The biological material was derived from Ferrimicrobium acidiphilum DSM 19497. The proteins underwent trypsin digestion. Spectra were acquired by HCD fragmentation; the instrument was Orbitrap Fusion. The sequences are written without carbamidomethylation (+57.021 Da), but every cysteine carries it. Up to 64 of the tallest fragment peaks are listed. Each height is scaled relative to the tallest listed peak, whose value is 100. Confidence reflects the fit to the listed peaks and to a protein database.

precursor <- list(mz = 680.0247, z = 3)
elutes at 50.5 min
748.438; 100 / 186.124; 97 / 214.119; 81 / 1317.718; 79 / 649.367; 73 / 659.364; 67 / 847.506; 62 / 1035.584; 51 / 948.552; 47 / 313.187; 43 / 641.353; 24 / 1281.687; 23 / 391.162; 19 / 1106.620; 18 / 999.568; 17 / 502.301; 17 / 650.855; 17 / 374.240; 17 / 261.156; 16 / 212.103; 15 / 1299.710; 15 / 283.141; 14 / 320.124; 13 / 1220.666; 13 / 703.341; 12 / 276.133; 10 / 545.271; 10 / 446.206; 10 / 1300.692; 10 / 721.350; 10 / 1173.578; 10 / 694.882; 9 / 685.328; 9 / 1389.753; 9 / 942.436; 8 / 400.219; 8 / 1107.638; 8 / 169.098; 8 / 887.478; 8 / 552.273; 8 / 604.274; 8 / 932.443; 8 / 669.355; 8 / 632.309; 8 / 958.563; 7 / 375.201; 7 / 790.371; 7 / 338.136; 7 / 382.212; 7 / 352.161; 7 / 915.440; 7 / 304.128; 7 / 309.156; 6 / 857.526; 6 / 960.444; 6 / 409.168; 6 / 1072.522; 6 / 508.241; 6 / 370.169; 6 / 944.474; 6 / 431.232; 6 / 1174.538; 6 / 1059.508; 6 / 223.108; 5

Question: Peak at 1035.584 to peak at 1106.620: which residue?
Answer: With a residue mass of 71.037, alanine (A) matches the gap of 71.036.

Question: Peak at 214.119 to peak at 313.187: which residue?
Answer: The two peaks differ by 99.068; this matches valine (V), residue mass 99.068.

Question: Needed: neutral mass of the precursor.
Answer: 2037.052 Da [(m/z − 1.00728) × 3].

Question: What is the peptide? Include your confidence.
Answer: NVVSYSAPNASTVVFQLNK
Confidence: confident
Could also be: -

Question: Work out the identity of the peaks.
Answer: 169.098 [int. AP]; 186.124 [a2]; 212.103 [int. PN]; 214.119 [b2]; 261.156 [y2]; 276.133 [int. FQ]; 283.141 [int. APN]; 313.187 [b3]; 320.124 [int. SYS-18]; 338.136 [int. SYS]; 374.240 [y3]; 375.201 [int. VFQ]; 382.212 [b4-18]; 400.219 [b4]; 502.301 [y4]; 545.271 [b5-18]; 632.309 [b6-18]; 649.367 [y5]; 650.855 [y12-17^2]; 659.364 [y12^2]; 694.882 [y13^2]; 703.341 [b7-18]; 721.350 [b7]; 748.438 [y6]; 847.506 [y7]; 932.443 [b9]; 948.552 [y8]; 1035.584 [y9]; 1106.620 [y10]; 1174.538 [b12-17]; 1220.666 [y11]; 1299.710 [y12-18]; 1300.692 [y12-17]; 1317.718 [y12]

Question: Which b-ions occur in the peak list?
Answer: b2, b3, b4, b7 and b9.

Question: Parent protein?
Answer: Periplasmic oligopeptide-binding protein (oppA, A0A0D8FXN5), residues 172 to 190.

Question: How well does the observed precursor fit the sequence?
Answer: m/z (calc) = 680.0250; error = -0.4 ppm.